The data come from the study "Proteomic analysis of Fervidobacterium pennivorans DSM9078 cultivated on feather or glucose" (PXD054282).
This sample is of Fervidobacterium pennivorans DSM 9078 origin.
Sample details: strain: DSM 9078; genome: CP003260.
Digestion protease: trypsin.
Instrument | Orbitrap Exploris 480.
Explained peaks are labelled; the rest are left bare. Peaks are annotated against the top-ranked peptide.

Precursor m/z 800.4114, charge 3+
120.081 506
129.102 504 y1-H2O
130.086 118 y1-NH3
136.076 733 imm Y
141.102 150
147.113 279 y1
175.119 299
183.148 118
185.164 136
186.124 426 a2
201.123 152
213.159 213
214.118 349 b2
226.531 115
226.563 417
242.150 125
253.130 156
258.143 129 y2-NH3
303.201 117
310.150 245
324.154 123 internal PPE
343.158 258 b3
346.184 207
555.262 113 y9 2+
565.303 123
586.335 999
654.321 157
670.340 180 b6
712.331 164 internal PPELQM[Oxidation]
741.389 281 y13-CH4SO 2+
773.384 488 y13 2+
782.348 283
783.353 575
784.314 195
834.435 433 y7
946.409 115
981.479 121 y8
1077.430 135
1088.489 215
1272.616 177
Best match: NVEVDLIAPPELQM[Oxidation]PEGYIQK
Reliability: 0.90
Mods: oxidation on M14
Chemical formula: C107H171N25O35S
Monoisotopic mass: 2398.2090 Da
Error: +1.4 ppm
Share of listed intensity explained: 44%
Cleavages seen: 8 of 20
Neutral mass: 2398.212 Da
Residues the ladder does not order: N1-V2, V4-L6, I7-A8, P9-L12, P15-Q20